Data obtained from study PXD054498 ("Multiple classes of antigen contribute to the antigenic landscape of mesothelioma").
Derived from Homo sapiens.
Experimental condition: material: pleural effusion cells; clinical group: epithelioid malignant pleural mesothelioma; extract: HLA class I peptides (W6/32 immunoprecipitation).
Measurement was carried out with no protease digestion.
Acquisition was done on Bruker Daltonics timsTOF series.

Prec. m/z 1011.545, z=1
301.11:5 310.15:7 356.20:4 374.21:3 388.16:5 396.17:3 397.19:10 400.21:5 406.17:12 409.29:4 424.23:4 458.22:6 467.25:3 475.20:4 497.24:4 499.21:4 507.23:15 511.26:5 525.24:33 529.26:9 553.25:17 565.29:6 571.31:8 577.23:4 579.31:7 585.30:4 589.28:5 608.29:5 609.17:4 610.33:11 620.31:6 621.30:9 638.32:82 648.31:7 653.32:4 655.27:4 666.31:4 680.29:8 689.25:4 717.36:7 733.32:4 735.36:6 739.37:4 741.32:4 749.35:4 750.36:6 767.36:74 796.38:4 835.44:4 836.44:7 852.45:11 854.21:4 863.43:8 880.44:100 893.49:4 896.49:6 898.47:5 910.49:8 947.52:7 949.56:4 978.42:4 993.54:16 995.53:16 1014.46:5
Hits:
* THASQIELL, confident, 99%
Modifications: none | Molecular formula: C44H74N12O15 | Matched intensity: 56% | Bond coverage: 6 of 8 | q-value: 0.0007 | Source protein: MAD2L1-binding protein (MAD2L1BP, Q15013) | Order not shown by the fragments: H2-A3, S4-Q5
What each peak is: 910.49 is y8, 310.15 is b3 +THA, 525.24 is b5 +SQ, 638.32 is b6 +I, 767.36 is b7 +E, 880.44 is b8 +L, 507.23 is b5-18, 620.31 is b6-18, 749.35 is b7-18, 497.24 is a5, 610.33 is a6, 739.37 is a7, 852.45 is a8, 400.21 is internal ASQI, 458.22 is internal SQIE